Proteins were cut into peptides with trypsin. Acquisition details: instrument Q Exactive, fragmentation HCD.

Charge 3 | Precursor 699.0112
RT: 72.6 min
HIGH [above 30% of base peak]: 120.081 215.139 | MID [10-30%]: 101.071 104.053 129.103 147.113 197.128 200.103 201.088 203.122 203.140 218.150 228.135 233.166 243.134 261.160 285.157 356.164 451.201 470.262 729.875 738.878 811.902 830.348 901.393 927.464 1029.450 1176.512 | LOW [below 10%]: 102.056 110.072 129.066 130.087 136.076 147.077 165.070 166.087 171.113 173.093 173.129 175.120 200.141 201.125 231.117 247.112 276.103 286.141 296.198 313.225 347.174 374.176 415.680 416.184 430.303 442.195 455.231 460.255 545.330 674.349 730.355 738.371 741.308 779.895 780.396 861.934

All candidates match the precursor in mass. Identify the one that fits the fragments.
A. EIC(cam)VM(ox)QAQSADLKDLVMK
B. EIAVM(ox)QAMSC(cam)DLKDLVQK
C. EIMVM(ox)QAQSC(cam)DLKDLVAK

EIMVM(ox)QAQSC(cam)DLKDLVAK (C).

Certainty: high
Peak labels:
ion	m/z
immonium Q	101.07
a1+	102.06
immonium M	104.05
y1-H2O+	129.10
y1-NH3+	130.09
y1+	147.11
y2-H2O+	200.14
y2-NH3+	201.13
a2+	215.14
y2+	218.15
b2+	243.13
b3-H2O+	356.16
b3+	374.18
y4+	430.30
b4-H2O+	455.23
y5+	545.33
y12++	674.35
y13-NH3++	729.88
y13++	738.37
y14-CH4SO++	779.90
y14-CH4SO++ iso1	780.40
y14++	811.90